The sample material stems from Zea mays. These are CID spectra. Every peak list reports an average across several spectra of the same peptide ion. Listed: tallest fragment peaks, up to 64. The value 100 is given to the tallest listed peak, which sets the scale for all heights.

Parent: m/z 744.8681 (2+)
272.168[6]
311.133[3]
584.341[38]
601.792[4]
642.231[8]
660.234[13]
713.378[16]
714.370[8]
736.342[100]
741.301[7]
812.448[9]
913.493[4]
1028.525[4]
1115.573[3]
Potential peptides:
1. QGTSSDTVEPSKPR (0.99)
Cleavages seen: 7 of 13
Order not fixed by the main ion series: Q1-T3, P10-K12, P13-R14
Annotation: p-NH3 2+ 736.342; y5 584.341; y6 713.378; b7-NH3 660.234; y7 812.448; y6 iso1 714.370; y2 272.168; y8 913.493; y9 1028.525; y11 2+ 601.792